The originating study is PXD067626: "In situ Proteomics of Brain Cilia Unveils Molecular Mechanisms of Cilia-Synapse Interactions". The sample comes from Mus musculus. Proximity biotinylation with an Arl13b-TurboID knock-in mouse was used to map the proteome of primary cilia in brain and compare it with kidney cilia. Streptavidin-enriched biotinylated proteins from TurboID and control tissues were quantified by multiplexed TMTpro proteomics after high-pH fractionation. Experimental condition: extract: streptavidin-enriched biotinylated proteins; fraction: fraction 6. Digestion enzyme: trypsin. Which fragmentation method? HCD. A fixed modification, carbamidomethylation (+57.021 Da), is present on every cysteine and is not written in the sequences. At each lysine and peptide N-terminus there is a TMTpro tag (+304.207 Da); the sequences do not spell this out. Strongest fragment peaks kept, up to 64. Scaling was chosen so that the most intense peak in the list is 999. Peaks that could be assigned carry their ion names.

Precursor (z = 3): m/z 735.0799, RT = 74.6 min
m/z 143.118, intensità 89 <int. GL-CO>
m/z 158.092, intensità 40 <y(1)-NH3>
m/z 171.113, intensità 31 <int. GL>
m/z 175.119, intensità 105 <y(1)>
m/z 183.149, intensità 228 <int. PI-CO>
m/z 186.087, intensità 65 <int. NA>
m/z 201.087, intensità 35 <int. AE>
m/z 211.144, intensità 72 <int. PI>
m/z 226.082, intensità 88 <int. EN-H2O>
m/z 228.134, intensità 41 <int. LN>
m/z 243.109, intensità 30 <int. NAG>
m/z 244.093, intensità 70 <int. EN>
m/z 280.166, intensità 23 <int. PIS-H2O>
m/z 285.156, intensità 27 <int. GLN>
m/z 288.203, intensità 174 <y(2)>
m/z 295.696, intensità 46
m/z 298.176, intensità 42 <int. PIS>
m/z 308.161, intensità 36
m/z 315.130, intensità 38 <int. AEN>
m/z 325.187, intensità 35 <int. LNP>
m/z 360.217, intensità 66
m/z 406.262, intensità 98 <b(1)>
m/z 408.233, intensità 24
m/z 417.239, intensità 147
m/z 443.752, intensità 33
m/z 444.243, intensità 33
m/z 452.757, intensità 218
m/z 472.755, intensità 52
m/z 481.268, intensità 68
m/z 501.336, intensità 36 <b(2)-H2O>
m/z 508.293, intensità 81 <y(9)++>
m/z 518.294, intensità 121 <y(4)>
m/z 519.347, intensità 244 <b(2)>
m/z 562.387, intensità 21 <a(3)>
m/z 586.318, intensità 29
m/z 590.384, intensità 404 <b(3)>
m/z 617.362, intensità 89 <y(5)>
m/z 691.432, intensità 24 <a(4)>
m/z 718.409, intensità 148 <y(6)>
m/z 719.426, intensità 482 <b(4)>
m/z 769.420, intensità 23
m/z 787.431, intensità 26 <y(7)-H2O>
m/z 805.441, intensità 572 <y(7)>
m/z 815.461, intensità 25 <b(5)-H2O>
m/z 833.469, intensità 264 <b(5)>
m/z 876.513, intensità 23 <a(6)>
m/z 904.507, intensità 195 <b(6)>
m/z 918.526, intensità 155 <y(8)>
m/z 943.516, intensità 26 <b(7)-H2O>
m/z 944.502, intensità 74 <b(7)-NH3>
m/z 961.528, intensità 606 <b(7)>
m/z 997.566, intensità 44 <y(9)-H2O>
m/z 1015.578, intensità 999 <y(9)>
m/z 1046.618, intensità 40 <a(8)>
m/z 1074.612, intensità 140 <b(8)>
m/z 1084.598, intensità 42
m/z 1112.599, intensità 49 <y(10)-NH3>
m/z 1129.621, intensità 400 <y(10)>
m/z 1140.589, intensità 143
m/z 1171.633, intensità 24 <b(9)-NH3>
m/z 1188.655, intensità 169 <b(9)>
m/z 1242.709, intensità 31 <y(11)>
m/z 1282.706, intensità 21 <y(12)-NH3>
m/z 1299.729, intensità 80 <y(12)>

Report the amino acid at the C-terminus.
The residue is arginine (R).

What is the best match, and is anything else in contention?
TLAENAGLNPISTVTELR, 0.99

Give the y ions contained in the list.
y1, y2, y4, y5, y6, y7, y8, y9, y10, y11 and y12.

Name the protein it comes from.
T-complex protein 1 subunit delta (Cct4, P80315), residues 464 to 481.

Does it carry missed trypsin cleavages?
There are none.

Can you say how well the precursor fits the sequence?
Compared with the calculated m/z (735.0800), the error amounts to -0.1 ppm.